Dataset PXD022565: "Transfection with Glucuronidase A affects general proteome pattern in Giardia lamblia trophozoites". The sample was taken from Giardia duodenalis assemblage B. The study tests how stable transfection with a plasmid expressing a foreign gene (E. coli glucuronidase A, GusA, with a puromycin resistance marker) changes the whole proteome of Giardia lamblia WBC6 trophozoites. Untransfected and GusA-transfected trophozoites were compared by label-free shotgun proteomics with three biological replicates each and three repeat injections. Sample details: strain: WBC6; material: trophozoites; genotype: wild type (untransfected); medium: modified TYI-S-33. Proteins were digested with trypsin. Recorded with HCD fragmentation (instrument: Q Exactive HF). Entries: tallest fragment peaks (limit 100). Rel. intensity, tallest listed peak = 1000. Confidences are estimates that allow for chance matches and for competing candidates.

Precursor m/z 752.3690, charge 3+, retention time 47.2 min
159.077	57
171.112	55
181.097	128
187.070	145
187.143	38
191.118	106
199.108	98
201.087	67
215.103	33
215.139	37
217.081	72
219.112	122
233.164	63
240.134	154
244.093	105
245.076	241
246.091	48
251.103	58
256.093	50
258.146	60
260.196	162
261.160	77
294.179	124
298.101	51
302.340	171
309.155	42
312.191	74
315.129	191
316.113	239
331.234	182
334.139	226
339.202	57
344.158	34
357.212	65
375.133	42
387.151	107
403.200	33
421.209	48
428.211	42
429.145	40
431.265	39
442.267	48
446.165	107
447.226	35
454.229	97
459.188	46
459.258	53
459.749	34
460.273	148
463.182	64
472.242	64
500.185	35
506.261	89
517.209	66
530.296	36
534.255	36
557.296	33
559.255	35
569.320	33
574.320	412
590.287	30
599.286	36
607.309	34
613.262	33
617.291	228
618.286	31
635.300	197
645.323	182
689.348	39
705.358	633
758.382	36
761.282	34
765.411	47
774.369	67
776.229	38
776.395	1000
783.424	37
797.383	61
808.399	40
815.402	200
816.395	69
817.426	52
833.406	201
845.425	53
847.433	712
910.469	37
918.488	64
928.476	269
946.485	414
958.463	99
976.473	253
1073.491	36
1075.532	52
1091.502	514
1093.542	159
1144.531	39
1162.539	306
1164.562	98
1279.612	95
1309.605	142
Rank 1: EKVDYPTLFADEAAMNEALK (0.99)
Mods: none | Monoisotopic mass: 2254.0828 Da | Matched intensity: 82% | Precursor neutral mass: 2254.085 Da
Peaks accounted for: y7+ at 776.395, y8+ at 847.433, y6+ at 705.358, y10+ at 1091.502, b8+ at 946.485, y5+ at 574.320, y11+ at 1162.539, b8-H2O+ at 928.476, y9+ at 976.473, internal DE at 245.076, internal ADE at 316.113, b5-H2O+ at 617.291, internal FAD at 334.139, b7+ at 833.406, b5+ at 635.300, internal NEA at 315.129, internal PTLFAD at 645.323, y3+ at 331.234, y2+ at 260.196, b2-H2O+ at 240.134, y4+ at 460.273, internal AD at 187.070, y12+ at 1309.605, internal PT-H2O at 181.097, internal PTL-H2O at 294.179, internal FA at 219.112, internal ADEA at 387.151, internal FA-CO at 191.118, internal NE at 244.093, y9-H2O+ at 958.463, internal PT at 199.108, b4-H2O+ at 454.229, b11+ at 1279.612, internal KVDY at 506.261, internal LF at 261.160, internal PTL at 312.191, internal DE-CO at 217.081, internal EA at 201.087, b3+ at 357.212, internal FADE at 463.182, a8+ at 918.488, b4+ at 472.242, internal LF-CO at 233.164, b2+ at 258.146, b3-H2O+ at 339.202, internal AD-CO at 159.077, internal PT-CO at 171.112, internal PTLF at 459.258, internal ADE-H2O at 298.101, internal MN at 246.091, y4-H2O+ at 442.267, internal NEAL at 428.211, internal MNE at 375.133, y11-H2O+ at 1144.531, internal TL-CO at 187.143, internal TL at 215.139, y7-H2O+ at 758.382, y10-H2O+ at 1073.491, internal PTLFA at 530.296, internal LFAD at 447.226, a5+ at 607.309, internal VD at 215.103, y5-NH3+ at 557.296